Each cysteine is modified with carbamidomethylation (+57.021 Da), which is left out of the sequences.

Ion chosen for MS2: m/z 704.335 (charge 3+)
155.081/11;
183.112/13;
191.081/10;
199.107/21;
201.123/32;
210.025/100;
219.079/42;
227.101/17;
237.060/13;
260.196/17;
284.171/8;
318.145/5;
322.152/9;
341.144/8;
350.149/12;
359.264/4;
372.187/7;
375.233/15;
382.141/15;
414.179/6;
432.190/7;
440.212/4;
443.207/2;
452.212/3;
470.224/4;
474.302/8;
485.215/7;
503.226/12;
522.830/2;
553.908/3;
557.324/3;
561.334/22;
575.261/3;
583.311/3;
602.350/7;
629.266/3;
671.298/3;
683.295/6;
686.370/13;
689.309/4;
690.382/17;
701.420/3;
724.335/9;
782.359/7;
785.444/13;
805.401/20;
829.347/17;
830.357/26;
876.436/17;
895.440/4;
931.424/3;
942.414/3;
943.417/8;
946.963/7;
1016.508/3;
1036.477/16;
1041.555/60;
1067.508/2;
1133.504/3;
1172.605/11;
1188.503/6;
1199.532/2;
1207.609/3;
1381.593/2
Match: AM[Oxidation]YWAGDKMPDQVNEVLK
ID confidence: fairly high, 90%
Modified residues: oxidation on M2
Calculated monoisotopic mass: 2109.9863 Da
Bonds covered: 8 of 17
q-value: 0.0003
Organism: Salmo salar
Measured neutral mass: 2109.983 Da
Order not shown by the fragments: A1-M2, W4-K8, P10-Q12, N14-E15, L17-K18
Assignments: [(260.196, "y2"), (359.264, "y3"), (602.350, "y5"), (701.420, "y6"), (1041.555, "y9"), (1172.605, "y10"), (946.963, "y16++"), (219.079, "b2"), (382.141, "b3"), (155.081, "b2-CH4SO"), (318.145, "b3-CH4SO"), (575.261, "b5-CH4SO"), (341.144, "PDQ internal"), (372.187, "AGDK internal"), (432.190, "GDKM internal"), (440.212, "PDQV internal"), (683.295, "PDQVNE internal")]

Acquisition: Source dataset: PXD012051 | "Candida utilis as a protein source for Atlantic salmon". organism=Salmo salar. Experimental condition: material: blood plasma. Enzyme: trypsin. The data come from Q Exactive.